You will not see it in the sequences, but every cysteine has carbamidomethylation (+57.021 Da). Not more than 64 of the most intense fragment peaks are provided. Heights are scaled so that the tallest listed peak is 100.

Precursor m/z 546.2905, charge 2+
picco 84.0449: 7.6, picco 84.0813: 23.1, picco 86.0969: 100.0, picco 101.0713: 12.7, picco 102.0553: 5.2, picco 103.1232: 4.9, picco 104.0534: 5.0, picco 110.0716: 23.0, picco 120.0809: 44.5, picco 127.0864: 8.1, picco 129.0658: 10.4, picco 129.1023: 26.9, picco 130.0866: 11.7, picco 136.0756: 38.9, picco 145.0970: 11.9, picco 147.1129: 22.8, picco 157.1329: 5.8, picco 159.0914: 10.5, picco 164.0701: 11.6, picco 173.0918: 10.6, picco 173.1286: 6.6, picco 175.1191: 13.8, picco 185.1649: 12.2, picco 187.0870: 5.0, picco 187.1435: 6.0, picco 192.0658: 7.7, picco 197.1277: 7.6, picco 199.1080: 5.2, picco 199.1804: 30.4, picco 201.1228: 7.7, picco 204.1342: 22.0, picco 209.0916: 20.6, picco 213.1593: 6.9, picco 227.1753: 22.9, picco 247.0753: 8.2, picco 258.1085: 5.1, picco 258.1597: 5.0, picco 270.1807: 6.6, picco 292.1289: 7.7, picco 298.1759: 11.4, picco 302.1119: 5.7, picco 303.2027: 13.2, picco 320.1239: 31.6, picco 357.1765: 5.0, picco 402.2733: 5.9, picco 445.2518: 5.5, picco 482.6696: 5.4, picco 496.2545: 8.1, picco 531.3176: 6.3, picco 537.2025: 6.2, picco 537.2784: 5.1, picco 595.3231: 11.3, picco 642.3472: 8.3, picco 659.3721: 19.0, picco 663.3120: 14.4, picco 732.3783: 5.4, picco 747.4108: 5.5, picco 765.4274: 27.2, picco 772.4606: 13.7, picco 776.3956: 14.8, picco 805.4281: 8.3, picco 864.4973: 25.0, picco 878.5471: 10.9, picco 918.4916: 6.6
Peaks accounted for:
84.04	imm. E-H2O
84.08	imm. K-NH3
86.10	imm. L/I
101.07	imm. Q
102.06	imm. E
129.10	y1-H2O
130.09	y1-NH3
136.08	imm. Y
147.11	y1
164.07	a1
192.07	b1
204.13	y2
292.13	a2
302.11	b2-H2O
303.20	y3
320.12	b2
357.18	int QEV
402.27	y4
531.32	y5
642.35	y6-NH3
659.37	y6
772.46	y7
Ranked matches:
1) [Formyl]-YQIQEVVGK	85%
2) something else	15%
Mods: formylation on the N-terminus | Theoretical neutral mass: 1090.5659 Da | Bonds covered: 8 of 8 | Measured neutral mass: 1090.566 Da | Residues the ladder does not order: none

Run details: This sample is of Arabidopsis thaliana origin. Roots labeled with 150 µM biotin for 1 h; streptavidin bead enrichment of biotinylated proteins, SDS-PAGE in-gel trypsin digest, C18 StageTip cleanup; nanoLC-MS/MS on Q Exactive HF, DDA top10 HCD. Recorded for this sample: strain: Col-0; material: root; treatment: biotin 150 µM, 1 h; extract: streptavidin pull-down of biotinylated proteins. The sample was digested using trypsin. What were the spectra measured on? Q Exactive HF. The peak lists were processed by MaxQuant, which moves fragments of known charge to their 1+ m/z.